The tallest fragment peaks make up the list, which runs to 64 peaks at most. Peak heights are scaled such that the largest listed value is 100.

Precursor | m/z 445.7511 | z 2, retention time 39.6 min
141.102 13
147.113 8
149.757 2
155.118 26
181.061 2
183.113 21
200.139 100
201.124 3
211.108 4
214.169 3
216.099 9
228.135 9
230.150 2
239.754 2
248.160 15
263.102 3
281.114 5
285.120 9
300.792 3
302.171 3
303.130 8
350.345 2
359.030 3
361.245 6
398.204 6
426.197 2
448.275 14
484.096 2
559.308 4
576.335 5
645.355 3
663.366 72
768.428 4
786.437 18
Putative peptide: NISQSLTK - almost certain
Chemical formula: C37H67N11O14
Calculated monoisotopic mass: 889.4869 Da
Precursor error: +0.8 ppm
Intensity explained: 76%
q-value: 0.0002
Precursor neutral mass: 889.488 Da
Identified fragments:
141.102 13 none
147.113 8 y1
149.757 2 none
155.118 26 none
181.061 2 none
183.113 21 internal-IS-H2O
200.139 100 a2
201.124 3 internal-IS
211.108 4 b2-NH3
214.169 3 none
216.099 9 internal-SQ
228.135 9 b2
230.150 2 y2-H2O
239.754 2 none
248.160 15 y2
263.102 3 none
281.114 5 none
285.120 9 internal-SQS-H2O
300.792 3 none
302.171 3 internal-SLT
303.130 8 internal-SQS
350.345 2 none
359.030 3 none
361.245 6 y3
398.204 6 none
426.197 2 b4-NH3
448.275 14 y4
484.096 2 none
559.308 4 y5-NH3
576.335 5 y5
645.355 3 y6-H2O
663.366 72 y6
768.428 4 none
786.437 18 none

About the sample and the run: The specimen is from Rattus norvegicus. Experimental condition: strain: Sprague-Dawley; material: liver; treatment: none (standard diet alone); dose: 0 mg/kg body weight; medium: standard diet; time: 12 weeks. Enzymatic digestion was performed using trypsin. MS/MS on Q Exactive, fragmentation by HCD.